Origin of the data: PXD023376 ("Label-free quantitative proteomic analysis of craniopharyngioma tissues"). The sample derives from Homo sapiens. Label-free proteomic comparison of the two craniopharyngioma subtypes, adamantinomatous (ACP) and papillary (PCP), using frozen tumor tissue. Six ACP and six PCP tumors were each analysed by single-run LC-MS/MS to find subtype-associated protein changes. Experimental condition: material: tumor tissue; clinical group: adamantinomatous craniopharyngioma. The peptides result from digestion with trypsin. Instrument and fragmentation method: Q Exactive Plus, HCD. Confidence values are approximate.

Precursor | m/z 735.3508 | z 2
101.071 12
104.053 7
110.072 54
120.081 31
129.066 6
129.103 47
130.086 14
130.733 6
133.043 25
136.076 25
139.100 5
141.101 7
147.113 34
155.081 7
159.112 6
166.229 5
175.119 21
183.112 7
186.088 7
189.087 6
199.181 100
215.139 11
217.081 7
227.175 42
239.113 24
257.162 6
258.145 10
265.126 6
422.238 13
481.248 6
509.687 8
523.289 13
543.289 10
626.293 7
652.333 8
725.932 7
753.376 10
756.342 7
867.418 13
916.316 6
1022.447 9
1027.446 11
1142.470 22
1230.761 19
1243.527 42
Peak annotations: 199.181: a2, 129.103: y1-H2O, 227.175: b2, 1243.527: y10, 147.113: y1, 120.081: immonium F, 133.043: immonium C(cam), 1142.470: y9, 130.086: y1-NH3, 867.418: y7, 422.238: y3, 523.289: y4, 101.071: immonium Q, 215.139: internal LT, 1027.446: y8, 753.376: y6, 258.145: y2-NH3, 652.333: y5, 217.081: internal TD, 189.087: internal TD-CO, 257.162: y2-H2O
Rank 1: LLTDC[Carbamidomethyl]NTETFQK
Match confidence: 99%
Alternative assignments: none found
Modifications: carbamidomethylation on C5
Error: +0.2 ppm
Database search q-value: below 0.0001
Source protein: Vacuolar protein sorting-associated protein 53 homolog (VPS53, Q5VIR6)
Organism: Homo sapiens
Neutral mass: 1468.687 Da
Residues whose order the peaks leave open: F10-Q11